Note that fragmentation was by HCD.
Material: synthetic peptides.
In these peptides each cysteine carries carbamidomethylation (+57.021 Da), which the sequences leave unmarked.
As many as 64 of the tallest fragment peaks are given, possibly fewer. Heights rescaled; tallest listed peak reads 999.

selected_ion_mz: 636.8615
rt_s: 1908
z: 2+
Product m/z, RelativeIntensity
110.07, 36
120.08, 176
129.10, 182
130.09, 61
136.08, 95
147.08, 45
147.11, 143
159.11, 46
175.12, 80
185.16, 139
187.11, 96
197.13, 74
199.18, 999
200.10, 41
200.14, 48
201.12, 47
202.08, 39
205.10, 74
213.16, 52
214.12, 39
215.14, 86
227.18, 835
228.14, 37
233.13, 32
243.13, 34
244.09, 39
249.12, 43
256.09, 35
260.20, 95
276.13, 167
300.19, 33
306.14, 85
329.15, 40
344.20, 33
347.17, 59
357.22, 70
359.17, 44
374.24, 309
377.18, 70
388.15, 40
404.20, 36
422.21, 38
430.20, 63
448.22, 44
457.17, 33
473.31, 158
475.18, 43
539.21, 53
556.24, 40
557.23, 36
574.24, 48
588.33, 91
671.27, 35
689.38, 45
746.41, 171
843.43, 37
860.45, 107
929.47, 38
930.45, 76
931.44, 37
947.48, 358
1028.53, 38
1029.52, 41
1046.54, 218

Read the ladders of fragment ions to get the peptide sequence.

Precursor (2+) at m/z 636.8615: neutral mass 1271.708 Da.

y ladder, read from the C-terminal end, beginning with water plus a proton (19.018):
y1 147.11: +128.09 = K
y2 260.20: +113.09 = L/I
y3 374.24: +114.04 = N
y4 473.31: +99.07 = V
y5 588.33: +115.02 = D
y6 689.38: +101.05 = T
y7 746.41: +57.03 = G
y8 860.45: +114.04 = N
y9 947.48: +87.03 = S
y10 1046.54: +99.06 = V
From: last y ion; to: whole peptide (MH+); difference: 226.18 = a mass that would fit L/I + L/I

Combined: [226.18 Da]VSNGTDVNLK. These steps give only the mass of each gap. I and L are not distinguished.

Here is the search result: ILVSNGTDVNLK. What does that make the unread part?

226.18: IL, 226.168 by calculation
Peptide mass: 1271.709 Da (calculated).

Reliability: 0.99
Ion assignments: 129.10: y(1)-H2O; 130.09: y(1)-NH3; 147.11: y(1); 159.11: int(VS-CO); 185.16: int(LV-CO); 187.11: int(VS); 199.18: a(2); 200.14: int(NL-CO); 202.08: int(SN); 213.16: int(LV); 214.12: int(VN); 227.18: b(2); 228.14: int(NL); 260.20: y(2); 300.19: int(LVS); 329.15: int(DVN); 357.22: y(3)-NH3; 374.24: y(3); 388.15: int(NGTD); 473.31: y(4); 588.33: y(5); 689.38: y(6); 746.41: y(7); 860.45: y(8); 929.47: y(9)-H2O; 930.45: y(9)-NH3; 947.48: y(9); 1028.53: y(10)-H2O; 1029.52: y(10)-NH3; 1046.54: y(10)